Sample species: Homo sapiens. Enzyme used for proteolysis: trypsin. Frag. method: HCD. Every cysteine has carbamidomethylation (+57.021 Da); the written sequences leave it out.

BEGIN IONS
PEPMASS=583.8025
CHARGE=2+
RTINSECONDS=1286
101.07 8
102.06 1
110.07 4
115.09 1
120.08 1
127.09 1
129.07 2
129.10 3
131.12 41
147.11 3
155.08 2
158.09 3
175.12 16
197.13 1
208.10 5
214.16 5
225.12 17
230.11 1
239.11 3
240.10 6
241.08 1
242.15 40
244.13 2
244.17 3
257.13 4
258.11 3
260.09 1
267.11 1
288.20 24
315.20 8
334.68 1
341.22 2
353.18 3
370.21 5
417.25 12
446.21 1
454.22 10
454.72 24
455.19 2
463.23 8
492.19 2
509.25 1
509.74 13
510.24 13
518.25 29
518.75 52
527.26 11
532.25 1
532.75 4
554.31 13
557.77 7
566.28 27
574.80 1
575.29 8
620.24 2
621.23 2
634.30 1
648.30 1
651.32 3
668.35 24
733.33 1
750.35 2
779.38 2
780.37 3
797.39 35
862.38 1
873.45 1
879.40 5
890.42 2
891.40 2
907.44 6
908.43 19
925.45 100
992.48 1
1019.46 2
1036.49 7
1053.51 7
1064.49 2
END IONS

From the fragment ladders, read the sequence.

The neutral mass calculated from the precursor m/z 583.8025 and charge 2+ is 1165.590 Da.

y ladder from the C-terminus, baseline water + proton = 19.018:
y1 175.12: +156.10 = R
y2 288.20: +113.08 = L/I
y3 417.25: +129.05 = E
y4 554.31: +137.06 = H
y5 668.35: +114.04 = N
y6 797.39: +129.04 = E
y7 925.45: +128.06 = Q
y8 1053.51: +128.06 = Q
End of the y ladder to MH+: 113.09 = L/I

Here is the b series, read from the N-terminus and starting from a proton (1.007):
b2 242.15: +241.14 = maybe L/I + Q; order not shown
b3 370.21: +128.06 = Q
b ion 750.35: +380.14 = residues left unassigned
b ion 879.40: +129.05 = E
b ion 992.48: +113.08 = L/I
From the last b ion to the whole peptide (MH+ - H2O): 156.11 = R

The peptide matched here is LQQENHELR; its mass is calculated as 1165.584 Da. The masses do not tell L from I, so that choice is not read from the ladders.

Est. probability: 99%
Fragment assignments: 101.07: imm(Q), 102.06: imm(E), 110.07: imm(H), 158.09: y1-NH3, 175.12: y1, 214.16: a2, 225.12: b2-NH3, 230.11: internal QE-CO, 239.11: internal HE-CO, 240.10: internal QE-H2O, 242.15: b2, 257.13: internal QQ, 258.11: internal QE, 267.11: internal HE, 288.20: y2, 334.68: y5++, 353.18: b3-NH3, 370.21: b3, 417.25: y3, 454.22: y7-H2O++, 454.72: y7-NH3++, 463.23: y7++, 518.25: y8-H2O++, 518.75: y8-NH3++, 527.26: y8++, 554.31: y4, 574.80: precursor-H2O++, 575.29: precursor-NH3++, 651.32: y5-NH3, 668.35: y5, 733.33: b6-NH3, 750.35: b6, 779.38: y6-H2O, 780.37: y6-NH3, 797.39: y6, 862.38: b7-NH3, 879.40: b7, 907.44: y7-H2O, 908.43: y7-NH3, 925.45: y7, 992.48: b8, 1036.49: y8-NH3, 1053.51: y8